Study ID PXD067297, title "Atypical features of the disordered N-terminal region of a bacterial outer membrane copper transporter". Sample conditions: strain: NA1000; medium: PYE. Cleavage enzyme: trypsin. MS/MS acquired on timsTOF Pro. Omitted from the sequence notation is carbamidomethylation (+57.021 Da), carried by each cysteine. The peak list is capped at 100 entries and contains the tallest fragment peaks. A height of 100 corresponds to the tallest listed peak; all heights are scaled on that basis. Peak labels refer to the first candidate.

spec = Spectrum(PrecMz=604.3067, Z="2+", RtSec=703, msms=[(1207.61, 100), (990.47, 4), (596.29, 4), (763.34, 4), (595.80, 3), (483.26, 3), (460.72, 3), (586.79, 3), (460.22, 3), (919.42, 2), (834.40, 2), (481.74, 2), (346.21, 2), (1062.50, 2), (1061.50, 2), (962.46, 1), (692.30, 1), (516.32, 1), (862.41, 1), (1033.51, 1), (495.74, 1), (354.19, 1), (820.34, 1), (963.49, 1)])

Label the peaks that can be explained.
346.21 -> y4 | 516.32 -> y6 | 692.30 -> b5 | 763.34 -> b6 | 862.41 -> b7 | 919.42 -> b8 | 460.22 -> b8(2+) | 990.47 -> b9 | 495.74 -> b9(2+) | 1061.50 -> b10 | 1062.50 -> y10-NH3 | 1033.51 -> a10 | 595.80 -> prec-NH3(2+) | 1207.61 -> prec | 460.72 -> b8(2+) iso1

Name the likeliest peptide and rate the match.
- QDRYEAVGAAK [high]